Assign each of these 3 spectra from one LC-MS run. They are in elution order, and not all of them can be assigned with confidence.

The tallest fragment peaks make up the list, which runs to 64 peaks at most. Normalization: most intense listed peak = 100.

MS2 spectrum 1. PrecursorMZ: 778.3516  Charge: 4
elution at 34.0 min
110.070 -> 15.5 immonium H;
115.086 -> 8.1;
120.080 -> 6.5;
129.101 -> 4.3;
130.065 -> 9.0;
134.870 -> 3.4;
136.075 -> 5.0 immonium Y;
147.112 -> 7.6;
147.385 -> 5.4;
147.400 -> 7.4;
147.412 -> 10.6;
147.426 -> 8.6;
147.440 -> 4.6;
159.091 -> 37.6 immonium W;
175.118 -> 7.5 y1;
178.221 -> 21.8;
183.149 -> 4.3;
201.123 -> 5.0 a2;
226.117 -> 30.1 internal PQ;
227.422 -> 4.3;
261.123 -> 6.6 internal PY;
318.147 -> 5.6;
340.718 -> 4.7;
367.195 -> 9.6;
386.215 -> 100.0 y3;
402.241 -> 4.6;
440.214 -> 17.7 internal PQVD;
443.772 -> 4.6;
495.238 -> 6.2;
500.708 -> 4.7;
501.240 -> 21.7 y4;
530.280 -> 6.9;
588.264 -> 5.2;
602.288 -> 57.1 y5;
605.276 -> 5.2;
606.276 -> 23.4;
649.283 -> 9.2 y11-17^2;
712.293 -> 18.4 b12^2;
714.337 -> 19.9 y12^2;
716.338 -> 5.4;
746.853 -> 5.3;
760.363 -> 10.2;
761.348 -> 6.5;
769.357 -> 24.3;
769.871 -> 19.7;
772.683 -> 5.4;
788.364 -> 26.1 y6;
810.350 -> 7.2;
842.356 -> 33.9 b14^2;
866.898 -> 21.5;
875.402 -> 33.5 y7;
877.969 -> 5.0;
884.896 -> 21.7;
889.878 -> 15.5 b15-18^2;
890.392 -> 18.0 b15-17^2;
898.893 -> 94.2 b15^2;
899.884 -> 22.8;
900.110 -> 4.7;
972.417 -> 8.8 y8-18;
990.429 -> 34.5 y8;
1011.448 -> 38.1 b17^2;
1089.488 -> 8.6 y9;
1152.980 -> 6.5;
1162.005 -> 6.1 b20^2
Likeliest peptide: EVNHQNM[Oxidation]GM[Oxidation]NVHPYIPQVDSWTDPNR
ID confidence: 0.90
Other possibilities: none close

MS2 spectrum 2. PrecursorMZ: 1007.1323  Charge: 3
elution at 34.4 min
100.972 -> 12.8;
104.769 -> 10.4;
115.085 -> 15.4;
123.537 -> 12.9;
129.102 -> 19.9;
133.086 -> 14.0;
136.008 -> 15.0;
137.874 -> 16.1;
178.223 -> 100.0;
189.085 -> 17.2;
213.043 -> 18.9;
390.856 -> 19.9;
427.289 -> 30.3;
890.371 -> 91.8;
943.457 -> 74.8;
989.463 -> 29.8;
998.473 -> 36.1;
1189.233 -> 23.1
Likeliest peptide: no reliable match

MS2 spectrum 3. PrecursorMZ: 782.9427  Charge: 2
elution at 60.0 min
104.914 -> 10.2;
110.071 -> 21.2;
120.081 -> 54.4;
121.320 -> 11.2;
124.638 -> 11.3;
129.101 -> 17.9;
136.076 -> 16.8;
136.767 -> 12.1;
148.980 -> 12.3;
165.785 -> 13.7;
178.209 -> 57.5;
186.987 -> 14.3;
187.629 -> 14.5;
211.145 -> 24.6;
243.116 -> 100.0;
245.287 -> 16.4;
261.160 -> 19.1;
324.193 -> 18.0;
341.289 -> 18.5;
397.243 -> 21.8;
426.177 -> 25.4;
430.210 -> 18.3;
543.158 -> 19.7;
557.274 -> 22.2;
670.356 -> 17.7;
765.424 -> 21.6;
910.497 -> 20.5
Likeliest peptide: none found

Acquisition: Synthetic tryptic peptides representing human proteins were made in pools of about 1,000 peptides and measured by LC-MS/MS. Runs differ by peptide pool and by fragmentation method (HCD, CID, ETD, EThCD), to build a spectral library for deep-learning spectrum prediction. The sample: run type: standard; material: synthetic tryptic peptide pool. The mass spectrometer used was Orbitrap Fusion ETD, with HCD as the fragmentation method. The peptides are synthetic standards.